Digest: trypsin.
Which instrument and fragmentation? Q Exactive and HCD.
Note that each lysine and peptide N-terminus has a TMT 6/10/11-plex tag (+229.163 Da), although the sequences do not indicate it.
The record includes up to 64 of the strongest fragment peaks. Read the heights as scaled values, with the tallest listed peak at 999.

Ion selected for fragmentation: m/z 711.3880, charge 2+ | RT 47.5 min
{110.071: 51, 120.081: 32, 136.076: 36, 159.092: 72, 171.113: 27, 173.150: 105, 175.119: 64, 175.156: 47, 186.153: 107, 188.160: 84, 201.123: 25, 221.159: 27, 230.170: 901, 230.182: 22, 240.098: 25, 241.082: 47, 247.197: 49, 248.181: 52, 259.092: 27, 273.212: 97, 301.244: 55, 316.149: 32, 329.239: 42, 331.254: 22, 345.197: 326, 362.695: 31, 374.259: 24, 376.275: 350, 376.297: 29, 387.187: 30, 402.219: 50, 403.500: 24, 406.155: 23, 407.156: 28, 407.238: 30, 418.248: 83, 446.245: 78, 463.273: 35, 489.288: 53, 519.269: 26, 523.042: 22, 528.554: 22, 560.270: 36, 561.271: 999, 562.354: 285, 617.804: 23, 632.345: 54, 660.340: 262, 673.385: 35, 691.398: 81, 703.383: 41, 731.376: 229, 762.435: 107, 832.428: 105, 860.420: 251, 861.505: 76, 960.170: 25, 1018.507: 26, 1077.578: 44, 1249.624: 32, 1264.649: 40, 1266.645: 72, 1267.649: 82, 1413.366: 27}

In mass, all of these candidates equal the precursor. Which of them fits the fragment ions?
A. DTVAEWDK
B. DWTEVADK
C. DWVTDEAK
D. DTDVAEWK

DTDVAEWK, choice D.

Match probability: 99%
Explained peaks: imm(W) at 159.092, internal VA at 171.113, tag ion at 230.170, internal TDV at 316.149, b1 at 345.197, y1 at 376.275, internal TDVA at 387.187, a2 at 418.248, b2 at 446.245, b3 at 561.271, y2 at 562.354, a4 at 632.345, b4 at 660.340, y3-H2O at 673.385, y3 at 691.398, a5 at 703.383, b5 at 731.376, y4 at 762.435, a6 at 832.428, b6 at 860.420, y5 at 861.505, y7 at 1077.578